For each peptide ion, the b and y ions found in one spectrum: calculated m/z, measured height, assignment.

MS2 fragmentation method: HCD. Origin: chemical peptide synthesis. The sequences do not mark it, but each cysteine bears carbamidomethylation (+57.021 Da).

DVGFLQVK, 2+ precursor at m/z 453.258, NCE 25
147.113 : 2 "y1"
215.103 : 23 "b2"
246.181 : 3 "y2"
272.124 : 5 "b3"
317.700 : 1 "y5++"
346.211 : 1 "y6++"
374.240 : 3 "y3"
395.745 : 1 "y7++"
419.193 : 1 "b4"
487.324 : 11 "y4"
532.277 : 1 "b5"
634.392 : 6 "y5"
660.335 : 1 "b6"
691.414 : 100 "y6"
759.404 : 1 "b7"
790.482 : 1 "y7"

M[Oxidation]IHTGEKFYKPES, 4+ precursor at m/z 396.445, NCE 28
106.050 : 26 "y1"
332.145 : 100 "y3"
385.690 : 11 "y6++"
395.864 : 5 "y10+++"
441.551 : 15 "y11+++"
449.737 : 20 "y7++"
460.240 : 40 "y4"
479.245 : 6 "y12+++"
480.734 : 4 "b8++"
514.258 : 5 "y8++"
542.769 : 24 "y9++"
593.293 : 16 "y10++"
623.304 : 40 "y5"
770.372 : 25 "y6"
898.467 : 6 "y7"

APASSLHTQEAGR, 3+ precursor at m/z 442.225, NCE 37
169.097 : 37 "b2"
175.119 : 12 "y1"
232.140 : 6 "y2"
240.134 : 2 "b3"
303.178 : 29 "y3"
327.166 : 1 "b4"
332.674 : 1 "b7++"
399.696 : 47 "y7++"
432.220 : 23 "y4"
447.227 : 10 "b9++"
456.238 : 10 "y8++"
499.754 : 9 "y9++"
543.270 : 31 "y10++"
560.279 : 38 "y5"
578.789 : 25 "y11++"
661.326 : 100 "y6"
798.385 : 48 "y7"
893.448 : 1 "b9"
911.469 : 7 "y8"
998.501 : 6 "y9"
1085.533 : 3 "y10"
1156.571 : 1 "y11"

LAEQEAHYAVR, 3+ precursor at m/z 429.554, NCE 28
175.119 : 8 "y1"
185.128 : 19 "b2"
274.187 : 3 "y2"
314.171 : 1 "b3"
323.177 : 8 "y5++"
345.224 : 10 "y3"
358.696 : 7 "y6++"
390.188 : 1 "b7++"
423.217 : 7 "y7++"
487.246 : 15 "y8++"
508.288 : 23 "y4"
551.767 : 52 "y9++"
571.272 : 1 "b5"
587.286 : 100 "y10++"
645.347 : 20 "y5"
716.384 : 19 "y6"
845.426 : 20 "y7"
973.485 : 6 "y8"

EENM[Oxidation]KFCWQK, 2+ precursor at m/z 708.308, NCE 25
147.113 : 57 "y1"
259.092 : 17 "b2"
275.171 : 33 "y2"
373.135 : 16 "b3"
461.251 : 36 "y3"
520.171 : 15 "b4"
522.244 : 14 "y7++"
579.265 : 100 "y8++"
621.281 : 62 "y4"
635.255 : 11 "b9++"
643.786 : 42 "y9++"
648.266 : 8 "b5"
768.350 : 85 "y5"
795.334 : 17 "b6"
896.445 : 44 "y6"
955.365 : 21 "b7"
1043.480 : 16 "y7"
1141.444 : 19 "b8"
1157.523 : 24 "y8"
1269.503 : 28 "b9"

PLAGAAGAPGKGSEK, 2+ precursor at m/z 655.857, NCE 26
211.144 : 54 "b2"
282.181 : 44 "b3"
339.203 : 18 "b4"
410.240 : 38 "b5"
481.277 : 54 "b6"
550.788 : 79 "y13++"
609.336 : 58 "b8"
702.378 : 95 "y7"
773.415 : 14 "y8"
830.437 : 100 "y9"
901.474 : 95 "y10"
1029.532 : 51 "y12"
1100.569 : 71 "y13"